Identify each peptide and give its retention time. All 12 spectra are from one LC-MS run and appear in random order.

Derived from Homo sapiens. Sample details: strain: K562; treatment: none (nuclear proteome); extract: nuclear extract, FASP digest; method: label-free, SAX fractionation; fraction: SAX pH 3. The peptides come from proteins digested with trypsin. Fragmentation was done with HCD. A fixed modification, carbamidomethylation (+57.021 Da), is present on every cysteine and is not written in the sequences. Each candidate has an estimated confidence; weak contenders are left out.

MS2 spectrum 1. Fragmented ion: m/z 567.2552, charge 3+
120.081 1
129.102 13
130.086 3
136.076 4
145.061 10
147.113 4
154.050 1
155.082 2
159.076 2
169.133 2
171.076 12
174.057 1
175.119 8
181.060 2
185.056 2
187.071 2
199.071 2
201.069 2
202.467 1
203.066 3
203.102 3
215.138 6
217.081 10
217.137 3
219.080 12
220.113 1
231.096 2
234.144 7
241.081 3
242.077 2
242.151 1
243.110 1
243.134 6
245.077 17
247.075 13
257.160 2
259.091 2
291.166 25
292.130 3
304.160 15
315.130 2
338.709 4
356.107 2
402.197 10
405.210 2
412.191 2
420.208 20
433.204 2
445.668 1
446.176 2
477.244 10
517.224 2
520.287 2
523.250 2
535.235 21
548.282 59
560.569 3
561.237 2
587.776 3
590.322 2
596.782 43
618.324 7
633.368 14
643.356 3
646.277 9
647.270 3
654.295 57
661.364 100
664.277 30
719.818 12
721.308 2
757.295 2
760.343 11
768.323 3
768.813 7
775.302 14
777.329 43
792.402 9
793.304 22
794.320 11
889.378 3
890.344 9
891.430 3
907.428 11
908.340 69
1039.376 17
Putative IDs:
1. KGAYGALMDEEDEGSK: near certain, 99%
Marked peaks: 147.11 y1; 234.14 y2; 291.17 y3; 420.21 y4; 535.24 y5; 664.28 y6; 908.34 y8; 1039.38 y9; 257.16 b3; 477.24 b5; 548.28 b6; 661.36 b7; 792.40 b8; 907.43 b9; 777.33 b15²⁺; 129.10 y1-H2O; 130.09 y1-NH3; 402.20 y4-H2O; 517.22 y5-H2O; 775.30 y7-H2O; 890.34 y8-H2O; 445.67 y8-H2O²⁺; 643.36 b7-H2O; 768.32 b15-H2O²⁺; 768.81 b15-NH3²⁺; 520.29 a6; 633.37 a7; 145.06 int GS; 159.08 int EG-CO; 187.07 int EG; 217.08 int DE-CO; 219.08 int MD-CO; 231.10 int EE-CO; 241.08 int EE-H2O; 242.15 int GAL; 245.08 int DE; 247.08 int MD; 259.09 int EE; 292.13 int GAY; 405.21 int YGAL; 136.08 Y immonium
Retention time: 29.6 min

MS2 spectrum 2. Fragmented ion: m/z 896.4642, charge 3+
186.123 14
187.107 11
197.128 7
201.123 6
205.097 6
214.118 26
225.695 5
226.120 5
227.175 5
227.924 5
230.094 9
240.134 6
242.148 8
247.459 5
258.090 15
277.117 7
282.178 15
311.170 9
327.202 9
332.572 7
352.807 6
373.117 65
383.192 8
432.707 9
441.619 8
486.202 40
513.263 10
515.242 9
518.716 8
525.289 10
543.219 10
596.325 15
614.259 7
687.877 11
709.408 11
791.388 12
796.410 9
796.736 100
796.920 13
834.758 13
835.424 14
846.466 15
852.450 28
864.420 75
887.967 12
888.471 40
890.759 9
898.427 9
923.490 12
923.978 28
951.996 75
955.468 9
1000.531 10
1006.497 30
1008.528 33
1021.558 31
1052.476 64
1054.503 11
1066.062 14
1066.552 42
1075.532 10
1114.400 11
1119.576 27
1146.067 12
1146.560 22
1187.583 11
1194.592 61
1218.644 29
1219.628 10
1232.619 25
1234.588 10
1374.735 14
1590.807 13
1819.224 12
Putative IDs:
1. VSLPCDLGAALTDGVVLCHLANHVR: near certain, 99%
Marked peaks: 525.29 y4; 596.33 y5; 709.41 y6; 846.47 y7; 1006.50 y8; 1119.58 y9; 1218.64 y10; 1374.74 y12; 687.88 y12²⁺; 1590.81 y14; 852.45 y15²⁺; 887.97 y16²⁺; 923.49 y17²⁺; 952.00 y18²⁺; 1008.53 y19²⁺; 1066.06 y20²⁺; 1146.07 y21²⁺; 1194.59 y22²⁺; 796.74 y22³⁺; 187.11 b2; 282.18 b3-H2O; 242.15 int LGA; 373.12 int PCD; 486.20 int LPCD; 543.22 int PCDLG; 614.26 int PCDLGA; 1146.56 y21²⁺+i
Retention time: 189.4 min

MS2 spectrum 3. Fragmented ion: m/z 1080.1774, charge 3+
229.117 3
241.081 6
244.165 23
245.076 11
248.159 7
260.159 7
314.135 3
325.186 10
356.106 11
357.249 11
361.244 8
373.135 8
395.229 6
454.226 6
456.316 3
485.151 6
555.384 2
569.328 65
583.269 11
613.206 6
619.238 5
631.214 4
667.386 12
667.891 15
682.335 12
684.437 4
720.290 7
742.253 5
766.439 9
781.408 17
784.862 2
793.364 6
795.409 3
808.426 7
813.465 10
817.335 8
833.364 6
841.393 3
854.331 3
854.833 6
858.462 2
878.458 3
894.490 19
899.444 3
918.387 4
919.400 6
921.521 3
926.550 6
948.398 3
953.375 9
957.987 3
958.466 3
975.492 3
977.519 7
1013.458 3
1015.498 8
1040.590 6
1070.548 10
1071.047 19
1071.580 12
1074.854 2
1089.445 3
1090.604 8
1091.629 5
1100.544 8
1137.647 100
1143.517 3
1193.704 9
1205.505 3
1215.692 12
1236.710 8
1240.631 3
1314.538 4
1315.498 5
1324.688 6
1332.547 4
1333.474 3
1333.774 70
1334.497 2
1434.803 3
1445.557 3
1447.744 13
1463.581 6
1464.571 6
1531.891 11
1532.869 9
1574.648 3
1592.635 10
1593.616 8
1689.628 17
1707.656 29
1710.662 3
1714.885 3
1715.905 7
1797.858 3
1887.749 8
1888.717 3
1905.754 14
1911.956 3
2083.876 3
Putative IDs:
1. EEDEQEDLTKDMEDPTPVPNIEEVVLPK: near certain, 99%
Marked peaks: 244.17 y2; 357.25 y3; 456.32 y4; 555.38 y5; 684.44 y6; 813.47 y7; 926.55 y8; 1040.59 y9; 1137.65 y10; 569.33 y10²⁺; 1236.71 y11; 1333.77 y12; 667.39 y12²⁺; 1434.80 y13; 1531.89 y14; 766.44 y14²⁺; 631.21 b5; 1332.55 b11; 1463.58 b12; 1592.64 b13; 1707.66 b14; 854.33 b14²⁺; 1905.75 b16; 953.38 b16²⁺; 241.08 b2-H2O; 356.11 b3-H2O; 485.15 b4-H2O; 613.21 b5-H2O; 742.25 b6-H2O; 1314.54 b11-H2O; 1315.50 b11-NH3; 1445.56 b12-H2O; 1689.63 b14-H2O; 1887.75 b16-H2O; 1888.72 b16-NH3; 2083.88 b18-H2O; 229.12 int DL; 245.08 int ED; 314.14 int DPT; 325.19 int PNI; 373.14 int DEQ; 395.23 int PTPV; 454.23 int PNIE; 583.27 int PNIEE; 682.34 int PNIEEV; 667.89 y12²⁺+i; 854.83 b14²⁺+i
Retention time: 168.7 min

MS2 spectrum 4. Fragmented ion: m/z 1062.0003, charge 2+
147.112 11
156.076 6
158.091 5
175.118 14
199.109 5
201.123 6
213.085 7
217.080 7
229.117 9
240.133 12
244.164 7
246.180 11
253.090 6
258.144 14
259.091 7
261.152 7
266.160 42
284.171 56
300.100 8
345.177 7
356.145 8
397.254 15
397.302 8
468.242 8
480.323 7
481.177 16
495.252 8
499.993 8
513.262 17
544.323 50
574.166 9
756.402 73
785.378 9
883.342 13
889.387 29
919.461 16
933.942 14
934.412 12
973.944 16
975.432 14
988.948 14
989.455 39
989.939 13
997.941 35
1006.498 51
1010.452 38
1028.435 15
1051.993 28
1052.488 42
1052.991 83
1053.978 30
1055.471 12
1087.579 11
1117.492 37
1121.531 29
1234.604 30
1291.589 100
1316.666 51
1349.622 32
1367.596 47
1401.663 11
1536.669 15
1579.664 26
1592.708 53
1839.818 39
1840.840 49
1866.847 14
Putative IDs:
1. KESSVGGEDLDSYPDFLHK: near certain, 99%
Marked peaks: 147.11 y1; 284.17 y2; 397.25 y3; 544.32 y4; 756.40 y6; 919.46 y7; 1006.50 y8; 1121.53 y9; 1234.60 y10; 1349.62 y11; 1592.71 y14; 997.94 y18²⁺; 258.14 b2; 345.18 b3; 889.39 b9; 1117.49 b11; 1367.60 b13; 1579.66 b15; 1839.82 b17; 988.95 b18²⁺; 266.16 y2-H2O; 989.46 y8-NH3; 240.13 b2-H2O; 513.26 b5-H2O; 1052.99 parent-H2O²⁺; 201.12 int DL-CO; 213.09 int PD; 217.08 int ES; 229.12 int DL
Retention time: 71.6 min

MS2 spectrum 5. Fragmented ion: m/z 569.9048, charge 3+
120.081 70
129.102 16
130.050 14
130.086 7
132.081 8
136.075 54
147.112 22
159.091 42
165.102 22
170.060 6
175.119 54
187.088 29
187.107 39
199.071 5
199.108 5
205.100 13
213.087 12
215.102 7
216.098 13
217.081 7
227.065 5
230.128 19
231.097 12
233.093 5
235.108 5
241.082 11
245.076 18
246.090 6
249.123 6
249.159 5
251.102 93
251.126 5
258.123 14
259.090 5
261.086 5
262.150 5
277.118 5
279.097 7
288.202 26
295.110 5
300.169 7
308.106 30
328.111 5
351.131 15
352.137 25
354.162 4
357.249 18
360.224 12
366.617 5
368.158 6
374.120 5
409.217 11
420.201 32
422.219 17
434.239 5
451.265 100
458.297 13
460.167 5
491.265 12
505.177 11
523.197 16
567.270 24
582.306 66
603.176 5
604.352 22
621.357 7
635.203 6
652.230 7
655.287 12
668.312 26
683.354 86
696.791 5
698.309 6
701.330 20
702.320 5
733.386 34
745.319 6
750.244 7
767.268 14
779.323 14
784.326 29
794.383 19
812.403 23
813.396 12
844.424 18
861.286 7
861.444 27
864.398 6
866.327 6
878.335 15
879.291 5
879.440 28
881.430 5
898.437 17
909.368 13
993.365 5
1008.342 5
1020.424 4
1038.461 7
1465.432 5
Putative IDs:
1. FCNTEDEETMYLR: near certain, 99%
Marked peaks: 175.12 y1; 288.20 y2; 451.27 y3; 582.31 y4; 683.35 y5; 812.40 y6; 308.11 b2; 523.20 b4; 767.27 b6; 434.24 y3-NH3; 794.38 y6-H2O; 1038.46 y8-H2O; 750.24 b6-NH3; 374.12 int EDE; 460.17 int NTED; 120.08 F immonium; 136.08 Y immonium
Retention time: 57.1 min

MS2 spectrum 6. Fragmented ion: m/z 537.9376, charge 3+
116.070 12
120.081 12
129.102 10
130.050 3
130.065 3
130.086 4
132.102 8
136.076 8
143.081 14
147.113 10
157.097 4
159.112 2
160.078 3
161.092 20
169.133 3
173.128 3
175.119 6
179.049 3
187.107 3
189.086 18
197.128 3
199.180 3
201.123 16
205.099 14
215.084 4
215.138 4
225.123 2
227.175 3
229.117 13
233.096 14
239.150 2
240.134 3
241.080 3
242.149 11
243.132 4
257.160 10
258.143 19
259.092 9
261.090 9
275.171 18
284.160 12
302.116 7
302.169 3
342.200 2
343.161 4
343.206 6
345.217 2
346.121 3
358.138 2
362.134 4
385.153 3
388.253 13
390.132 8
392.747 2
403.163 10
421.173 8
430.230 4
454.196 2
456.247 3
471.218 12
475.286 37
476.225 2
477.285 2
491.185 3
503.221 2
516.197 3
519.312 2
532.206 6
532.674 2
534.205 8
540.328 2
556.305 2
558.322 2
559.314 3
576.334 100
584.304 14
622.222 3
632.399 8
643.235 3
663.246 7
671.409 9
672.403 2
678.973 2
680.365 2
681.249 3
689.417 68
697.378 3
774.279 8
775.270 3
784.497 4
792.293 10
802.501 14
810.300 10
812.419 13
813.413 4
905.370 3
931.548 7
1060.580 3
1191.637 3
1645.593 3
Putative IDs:
1. STMTMEELLTSLQK: near certain, 99%
Marked peaks: 147.11 y1; 275.17 y2; 388.25 y3; 475.29 y4; 576.33 y5; 689.42 y6; 802.50 y7; 931.55 y8; 1060.58 y9; 1191.64 y10; 189.09 b2; 421.17 b4; 810.30 b7; 129.10 y1-H2O; 130.09 y1-NH3; 257.16 y2-H2O; 258.14 y2-NH3; 558.32 y5-H2O; 671.41 y6-H2O; 784.50 y7-H2O; 392.75 y7-H2O²⁺; 302.12 b3-H2O; 403.16 b4-H2O; 534.21 b5-H2O; 663.25 b6-H2O; 792.29 b7-H2O; 905.37 b8-H2O; 161.09 a2; 173.13 int SL-CO; 197.13 int LT-H2O; 199.18 int LL-CO; 201.12 int SL; 205.10 int TM-CO; 215.08 int TM-H2O; 215.14 int LT; 225.12 int EL-H2O; 227.18 int LL; 233.10 int TM; 241.08 int EE-H2O; 242.15 int LQ; 243.13 int EL; 259.09 int EE; 261.09 int ME; 284.16 int LTS-H2O; 302.17 int LTS; 362.13 int TME; 390.13 int MEE; 430.23 int TSLQ
Retention time: 167.6 min

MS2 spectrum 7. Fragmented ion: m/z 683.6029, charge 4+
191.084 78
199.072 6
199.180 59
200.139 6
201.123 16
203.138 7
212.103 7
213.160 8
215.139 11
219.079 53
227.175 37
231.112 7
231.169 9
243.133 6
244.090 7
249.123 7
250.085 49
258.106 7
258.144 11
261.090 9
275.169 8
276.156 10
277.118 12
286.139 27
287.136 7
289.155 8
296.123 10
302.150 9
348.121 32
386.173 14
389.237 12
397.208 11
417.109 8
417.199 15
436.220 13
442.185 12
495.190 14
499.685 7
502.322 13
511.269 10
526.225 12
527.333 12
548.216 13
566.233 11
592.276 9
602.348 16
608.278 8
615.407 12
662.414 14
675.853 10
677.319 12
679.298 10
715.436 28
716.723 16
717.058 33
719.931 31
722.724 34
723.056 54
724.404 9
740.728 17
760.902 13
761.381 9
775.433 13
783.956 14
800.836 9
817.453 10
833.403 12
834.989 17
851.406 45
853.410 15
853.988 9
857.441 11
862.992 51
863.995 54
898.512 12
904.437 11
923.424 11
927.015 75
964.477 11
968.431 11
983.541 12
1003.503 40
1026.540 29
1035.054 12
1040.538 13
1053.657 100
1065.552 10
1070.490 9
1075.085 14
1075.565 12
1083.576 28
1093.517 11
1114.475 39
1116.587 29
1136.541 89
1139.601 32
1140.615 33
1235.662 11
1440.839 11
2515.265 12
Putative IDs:
1. SMEFAPSEGAGTQDAAKPLEVLLLEK: near certain, 99%
Marked peaks: 276.16 y2; 389.24 y3; 502.32 y4; 615.41 y5; 1053.66 y9; 527.33 y9²⁺; 662.41 y12²⁺; 719.93 y13²⁺; 783.96 y14²⁺; 862.99 y16²⁺; 898.51 y17²⁺; 927.02 y18²⁺; 1035.05 y20²⁺; 1083.58 y21²⁺; 722.72 y21³⁺; 219.08 b2; 348.12 b3; 495.19 b4; 566.23 b5; 258.14 y2-H2O; 775.43 y14-NH3²⁺; 853.99 y16-H2O²⁺; 1026.54 y20-NH3²⁺; 1075.09 y21-NH3²⁺; 548.22 b5-H2O; 191.08 a2; 258.11 int EGA; 287.14 int GTQ; 723.06 y21³⁺+i
Retention time: 175.1 min

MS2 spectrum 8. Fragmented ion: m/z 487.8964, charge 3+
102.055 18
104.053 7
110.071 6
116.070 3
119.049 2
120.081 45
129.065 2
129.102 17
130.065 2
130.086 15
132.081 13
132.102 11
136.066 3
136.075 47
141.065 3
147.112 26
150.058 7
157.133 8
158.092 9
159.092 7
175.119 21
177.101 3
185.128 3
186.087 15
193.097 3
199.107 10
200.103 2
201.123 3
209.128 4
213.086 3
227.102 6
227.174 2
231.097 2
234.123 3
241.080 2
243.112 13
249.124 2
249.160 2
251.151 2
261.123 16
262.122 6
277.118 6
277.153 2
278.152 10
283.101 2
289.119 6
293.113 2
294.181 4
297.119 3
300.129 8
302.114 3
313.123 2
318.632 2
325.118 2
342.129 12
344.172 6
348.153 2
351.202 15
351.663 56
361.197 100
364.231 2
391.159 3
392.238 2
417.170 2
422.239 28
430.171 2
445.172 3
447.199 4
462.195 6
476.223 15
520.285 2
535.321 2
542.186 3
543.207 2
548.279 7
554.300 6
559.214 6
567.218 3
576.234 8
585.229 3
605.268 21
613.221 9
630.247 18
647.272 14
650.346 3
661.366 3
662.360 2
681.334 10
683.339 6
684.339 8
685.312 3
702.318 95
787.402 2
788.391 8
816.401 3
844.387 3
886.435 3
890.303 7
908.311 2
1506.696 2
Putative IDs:
1. NANFEALPEDWR: near certain, 99%
Marked peaks: 175.12 y1; 361.20 y2; 476.22 y3; 605.27 y4; 702.32 y5; 351.66 y5²⁺; 886.44 y7; 186.09 b2; 300.13 b3; 447.20 b4; 576.23 b5; 647.27 b6; 344.17 y2-NH3; 283.10 b3-NH3; 430.17 b4-NH3; 559.21 b5-NH3; 630.25 b6-NH3; 158.09 a2; 157.13 int AL-CO; 185.13 int AL; 199.11 int PE-CO; 227.10 int PE; 249.12 int FE-CO; 277.12 int FE; 302.11 int DW; 342.13 int PED; 348.15 int FEA; 391.16 int NFE; 462.20 int ANFE; 102.06 E immonium; 120.08 F immonium; 159.09 W immonium
Retention time: 94.1 min

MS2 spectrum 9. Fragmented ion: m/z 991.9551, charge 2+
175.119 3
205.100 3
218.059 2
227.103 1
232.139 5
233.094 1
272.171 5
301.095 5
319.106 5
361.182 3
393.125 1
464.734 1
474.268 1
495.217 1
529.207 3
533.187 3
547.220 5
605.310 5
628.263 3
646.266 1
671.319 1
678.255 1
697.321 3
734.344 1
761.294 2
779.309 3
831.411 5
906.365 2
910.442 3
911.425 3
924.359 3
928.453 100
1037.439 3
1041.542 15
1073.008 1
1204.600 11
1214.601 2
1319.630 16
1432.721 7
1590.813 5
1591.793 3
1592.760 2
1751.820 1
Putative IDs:
1. TMCGTLDYLPPEMIEGR: near certain, 99%
Marked peaks: 175.12 y1; 232.14 y2; 361.18 y3; 474.27 y4; 605.31 y5; 734.34 y6; 831.41 y7; 928.45 y8; 464.73 y8²⁺; 1041.54 y9; 1204.60 y10; 1319.63 y11; 1432.72 y12; 1590.81 y14; 233.09 b2; 393.13 b3; 779.31 b7; 910.44 y8-H2O; 911.43 y8-NH3; 533.19 b5-H2O; 646.27 b6-H2O; 761.29 b7-H2O; 924.36 b8-H2O; 1037.44 b9-H2O; 205.10 a2; 218.06 int CG; 227.10 int PE; 301.10 int CGT-H2O; 319.11 int CGT; 697.32 int PPEMIE
Retention time: 137.9 min

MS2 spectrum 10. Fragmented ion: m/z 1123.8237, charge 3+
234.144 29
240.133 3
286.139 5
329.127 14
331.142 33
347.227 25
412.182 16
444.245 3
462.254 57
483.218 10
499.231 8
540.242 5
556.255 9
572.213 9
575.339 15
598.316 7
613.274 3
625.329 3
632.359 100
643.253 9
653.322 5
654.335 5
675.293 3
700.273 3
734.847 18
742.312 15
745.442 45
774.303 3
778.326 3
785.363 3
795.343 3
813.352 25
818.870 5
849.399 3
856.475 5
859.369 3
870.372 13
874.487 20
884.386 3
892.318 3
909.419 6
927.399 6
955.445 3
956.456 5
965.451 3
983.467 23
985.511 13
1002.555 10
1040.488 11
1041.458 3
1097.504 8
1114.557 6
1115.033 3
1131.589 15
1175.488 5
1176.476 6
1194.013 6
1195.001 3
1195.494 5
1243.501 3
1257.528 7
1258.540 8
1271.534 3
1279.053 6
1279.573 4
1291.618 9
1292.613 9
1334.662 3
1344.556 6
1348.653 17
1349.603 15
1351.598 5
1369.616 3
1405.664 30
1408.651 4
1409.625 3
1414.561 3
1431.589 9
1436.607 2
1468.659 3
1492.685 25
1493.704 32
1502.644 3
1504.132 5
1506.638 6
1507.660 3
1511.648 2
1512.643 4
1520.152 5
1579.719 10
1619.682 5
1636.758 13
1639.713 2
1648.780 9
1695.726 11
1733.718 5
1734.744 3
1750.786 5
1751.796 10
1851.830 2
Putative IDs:
1. AVCPAGGEAGLGGCSSSTNGSSGGCEQELGLDLSK: near certain, 99%
Marked peaks: 234.14 y2; 347.23 y3; 462.25 y4; 575.34 y5; 632.36 y6; 745.44 y7; 874.49 y8; 1002.56 y9; 1131.59 y10; 1291.62 y11; 1348.65 y12; 1405.66 y13; 1492.69 y14; 1579.72 y15; 1636.76 y16; 818.87 y16²⁺; 1750.79 y17; 1851.83 y18; 1194.01 y24²⁺; 1279.05 y26²⁺; 1520.15 y32²⁺; 331.14 b3; 499.23 b5; 556.26 b6; 613.27 b7; 742.31 b8; 813.35 b9; 870.37 b10; 983.47 b11; 1040.49 b12; 1097.50 b13; 1257.53 b14; 1344.56 b15; 1431.59 b16; 1619.68 b18; 1733.72 b19; 444.25 y4-H2O; 856.48 y8-H2O; 985.51 y9-NH3; 1114.56 y10-NH3; 1511.65 y32-NH3²⁺; 795.34 b9-H2O; 965.45 b11-H2O; 785.36 a9; 286.14 int GLD; 329.13 int CPA; 412.18 int PAGGE; 483.22 int PAGGEA; 1258.54 b14+i; 1292.61 y11+i; 1751.80 y17+i
Retention time: 90.0 min

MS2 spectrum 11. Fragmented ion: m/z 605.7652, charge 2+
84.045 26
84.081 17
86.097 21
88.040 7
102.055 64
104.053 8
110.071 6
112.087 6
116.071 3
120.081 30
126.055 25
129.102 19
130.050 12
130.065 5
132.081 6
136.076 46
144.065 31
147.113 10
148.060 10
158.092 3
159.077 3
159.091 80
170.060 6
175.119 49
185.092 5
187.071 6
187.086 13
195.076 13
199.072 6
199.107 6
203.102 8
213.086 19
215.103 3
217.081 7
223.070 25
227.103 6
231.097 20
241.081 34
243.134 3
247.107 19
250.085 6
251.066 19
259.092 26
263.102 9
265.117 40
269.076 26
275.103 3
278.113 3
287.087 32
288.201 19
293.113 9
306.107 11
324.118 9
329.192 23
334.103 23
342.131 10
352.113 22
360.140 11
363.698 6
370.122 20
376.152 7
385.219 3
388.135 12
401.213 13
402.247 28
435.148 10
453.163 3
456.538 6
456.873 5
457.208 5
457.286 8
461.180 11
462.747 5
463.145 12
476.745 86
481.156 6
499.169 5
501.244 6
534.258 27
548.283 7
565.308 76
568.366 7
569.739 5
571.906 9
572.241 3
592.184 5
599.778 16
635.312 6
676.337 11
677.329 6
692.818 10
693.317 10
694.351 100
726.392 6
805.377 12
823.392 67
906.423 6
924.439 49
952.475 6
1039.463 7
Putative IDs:
1. [Acetyl]-EDTEEYNLR: near certain, 99%
Marked peaks: 175.12 y1; 288.20 y2; 402.25 y3; 565.31 y4; 694.35 y5; 823.39 y6; 924.44 y7; 1039.46 y8; 287.09 b2; 388.14 b3; 158.09 y1-NH3; 385.22 y3-NH3; 548.28 y4-NH3; 676.34 y5-H2O; 677.33 y5-NH3; 805.38 y6-H2O; 906.42 y7-H2O; 269.08 b2-H2O; 370.12 b3-H2O; 499.17 b4-H2O; 144.07 a1; 259.09 a2; 360.14 a3; 84.05 E-H2O immonium; 86.10 L/I immonium; 88.04 D immonium; 102.06 E immonium; 112.09 R-NH3 immonium; 136.08 Y immonium
Retention time: 30.4 min

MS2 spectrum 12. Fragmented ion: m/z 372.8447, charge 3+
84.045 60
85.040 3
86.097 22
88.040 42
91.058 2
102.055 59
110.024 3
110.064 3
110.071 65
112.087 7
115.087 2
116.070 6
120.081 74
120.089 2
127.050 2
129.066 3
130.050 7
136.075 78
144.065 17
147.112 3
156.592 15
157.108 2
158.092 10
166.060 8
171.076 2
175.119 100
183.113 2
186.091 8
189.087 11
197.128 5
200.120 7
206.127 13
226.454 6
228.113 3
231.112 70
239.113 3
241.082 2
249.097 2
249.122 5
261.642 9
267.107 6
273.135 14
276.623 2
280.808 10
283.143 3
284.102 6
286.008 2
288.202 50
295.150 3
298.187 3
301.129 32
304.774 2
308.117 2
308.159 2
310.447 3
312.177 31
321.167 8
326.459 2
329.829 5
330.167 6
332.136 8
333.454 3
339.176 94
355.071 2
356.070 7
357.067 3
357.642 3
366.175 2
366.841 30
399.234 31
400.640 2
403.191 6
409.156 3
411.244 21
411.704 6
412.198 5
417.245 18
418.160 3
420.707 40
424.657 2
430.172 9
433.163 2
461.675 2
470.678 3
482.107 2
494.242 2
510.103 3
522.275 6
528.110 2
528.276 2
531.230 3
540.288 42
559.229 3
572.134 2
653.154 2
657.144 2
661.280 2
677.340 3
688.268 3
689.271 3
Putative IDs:
1. EFYHEVHR: near certain, 99%
Marked peaks: 175.12 y1; 312.18 y2; 156.59 y2²⁺; 411.24 y3; 206.13 y3²⁺; 540.29 y4; 677.34 y5; 339.18 y5²⁺; 226.45 y5³⁺; 420.71 y6²⁺; 280.81 y6³⁺; 494.24 y7²⁺; 329.83 y7³⁺; 157.11 y1-H2O; 158.09 y1-NH3; 295.15 y2-NH3; 522.28 y4-H2O; 261.64 y4-H2O²⁺; 330.17 y5-H2O²⁺; 411.70 y6-H2O²⁺; 412.20 y6-NH3²⁺; 559.23 b4-H2O; 688.27 b5-H2O; 102.06 a1; 249.12 a2; 366.84 parent-H2O³⁺; 239.11 int HE-CO; 249.10 int HE-H2O; 267.11 int HE; 273.14 int YH-CO; 301.13 int YH; 366.18 int HEV; 430.17 int YHE; 84.05 E-H2O immonium; 110.07 H immonium; 112.09 R-NH3 immonium; 120.08 F immonium; 136.08 Y immonium
Retention time: 15.9 min